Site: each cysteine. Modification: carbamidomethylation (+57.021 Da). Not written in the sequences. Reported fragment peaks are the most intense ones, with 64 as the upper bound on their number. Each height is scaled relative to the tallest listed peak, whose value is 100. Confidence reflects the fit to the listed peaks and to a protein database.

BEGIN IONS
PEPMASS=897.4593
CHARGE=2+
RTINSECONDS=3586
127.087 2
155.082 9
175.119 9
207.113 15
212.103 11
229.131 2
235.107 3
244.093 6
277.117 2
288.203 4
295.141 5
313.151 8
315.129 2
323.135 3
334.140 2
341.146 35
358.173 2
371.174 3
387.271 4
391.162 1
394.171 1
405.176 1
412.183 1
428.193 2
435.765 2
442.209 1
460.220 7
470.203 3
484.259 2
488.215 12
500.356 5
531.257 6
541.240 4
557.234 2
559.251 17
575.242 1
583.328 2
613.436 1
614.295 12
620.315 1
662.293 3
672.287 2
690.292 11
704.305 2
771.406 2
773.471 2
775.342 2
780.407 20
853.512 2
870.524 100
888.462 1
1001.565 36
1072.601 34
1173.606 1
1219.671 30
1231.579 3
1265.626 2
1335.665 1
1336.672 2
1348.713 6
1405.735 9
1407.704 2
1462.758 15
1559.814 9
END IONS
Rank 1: SFPGGEFAMPCILVLR (confidence 99%)
Elemental formula: C82H128N20O21S2
Theoretical neutral mass: 1792.9004 Da
Precursor error: +2.0 ppm
From protein: 2,3,4,5-tetrahydropyridine-2-carboxylate N-succinyltransferase (dapD, Q0RCS7)
Species: Frankia alni
Precursor neutral mass: 1792.904 Da
Residues the ladder does not order: S1-F2
Fragment matches:
127.087  internal-PG-CO
155.082  internal-PG
175.119  y_1
207.113  a_2
212.103  internal-PGG
235.107  b_2
244.093  internal-GGE
277.117  internal-EF
288.203  y_2
334.140  internal-GEF
341.146  internal-PGGE
371.174  b_4-H2O
387.271  y_3
391.162  internal-GGEF
405.176  internal-GEFA
428.193  b_5-H2O
484.259  internal-PCIL
488.215  internal-PGGEF
500.356  y_4
557.234  b_6-H2O
559.251  internal-PGGEFA
575.242  b_6
583.328  internal-PCILV
613.436  y_5
704.305  b_7-H2O
771.406  y_14-H2O²⁺
773.471  y_6
775.342  b_8-H2O
780.407  y_14²⁺
870.524  y_7
888.462  prec-H2O²⁺
1001.565  y_8
1072.601  y_9
1219.671  y_10
1348.713  y_11
1405.735  y_12
1462.758  y_13
1559.814  y_14

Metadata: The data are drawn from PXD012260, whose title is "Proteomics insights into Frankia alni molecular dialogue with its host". Material from Frankia alni ACN14a was analysed. Experimental condition: strain: ACN14a. Digestion of the proteins employed trypsin. Instrument = Q Exactive.